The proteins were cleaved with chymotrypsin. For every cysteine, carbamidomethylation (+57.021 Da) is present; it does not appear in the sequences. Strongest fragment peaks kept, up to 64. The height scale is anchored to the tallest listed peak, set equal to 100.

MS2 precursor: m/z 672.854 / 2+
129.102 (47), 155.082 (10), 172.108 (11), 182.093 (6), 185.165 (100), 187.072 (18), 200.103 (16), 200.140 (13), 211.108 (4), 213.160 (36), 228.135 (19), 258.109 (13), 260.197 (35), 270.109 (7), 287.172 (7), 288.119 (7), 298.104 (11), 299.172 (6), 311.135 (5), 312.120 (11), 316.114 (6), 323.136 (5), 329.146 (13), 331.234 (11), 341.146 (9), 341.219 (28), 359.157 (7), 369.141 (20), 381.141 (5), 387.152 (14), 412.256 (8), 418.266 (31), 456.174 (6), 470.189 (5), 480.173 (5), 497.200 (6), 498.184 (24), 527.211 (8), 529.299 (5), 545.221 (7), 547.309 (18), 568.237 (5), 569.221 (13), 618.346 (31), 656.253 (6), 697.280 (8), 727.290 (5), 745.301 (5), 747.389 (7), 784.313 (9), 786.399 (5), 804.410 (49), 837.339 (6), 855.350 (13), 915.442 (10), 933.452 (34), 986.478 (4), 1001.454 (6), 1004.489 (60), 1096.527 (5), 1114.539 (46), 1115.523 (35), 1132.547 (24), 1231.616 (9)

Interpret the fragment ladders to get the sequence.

The neutral mass calculated from the precursor m/z 672.854 and charge 2+ is 1343.693 Da.

We read the y series from the C-terminus, starting from water plus a proton (19.018):
y2 260.197: +241.179 = maybe K + L/I; order not shown
y3 331.234: +71.037 = A
y4 418.266: +87.032 = S
y5 547.309: +129.043 = E
y6 618.346: +71.037 = A
y7 747.389: +129.043 = E
y8 804.410: +57.021 = G
y9 933.452: +129.042 = E
y10 1004.489: +71.037 = A
y11 1132.547: +128.058 = Q
y12 1231.616: +99.069 = V
From: last y ion; to: whole peptide (MH+); difference: 113.08 = L/I

Stepping through the b ions from the N-terminus, beginning from a proton (1.007):
b2 213.160: +212.153 = maybe L/I + V; order not shown
b3 341.219: +128.059 = Q
b4 412.256: +71.037 = A

That gives LVQAEGEAESA[241.179 Da]; these steps do not settle the rest. L = Leu or Ile.

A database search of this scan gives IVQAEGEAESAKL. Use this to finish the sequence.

241.179: KL, 241.179 by calculation
Whole peptide: calculated 1343.693 Da, measured 1343.693.

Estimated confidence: 99%
Interpreted peaks:
| m/z | ion |
|---|---|
| 172.11 | int QA-CO |
| 185.17 | a(2) |
| 187.07 | int EG |
| 200.10 | int QA |
| 200.14 | int AK |
| 213.16 | b(2) |
| 228.14 | int VQ |
| 258.11 | int AEG |
| 260.20 | y(2) |
| 270.11 | int AES-H2O |
| 287.17 | int SAK |
| 288.12 | int AES |
| 298.10 | int EGE-H2O |
| 299.17 | int VQA |
| 311.14 | int QAE-H2O |
| 316.11 | int EGE |
| 329.15 | int QAE |
| 331.23 | y(3) |
| 341.22 | b(3) |
| 359.16 | int AESA |
| 387.15 | int AEGE |
| 412.26 | b(4) |
| 418.27 | y(4) |
| 529.30 | y(5)-H2O |
| 547.31 | y(5) |
| 618.35 | y(6) |
| 747.39 | y(7) |
| 786.40 | y(8)-H2O |
| 804.41 | y(8) |
| 915.44 | y(9)-H2O |
| 933.45 | y(9) |
| 986.48 | y(10)-H2O |
| 1004.49 | y(10) |
| 1114.54 | y(11)-H2O |
| 1115.52 | y(11)-NH3 |
| 1132.55 | y(11) |
| 1231.62 | y(12) |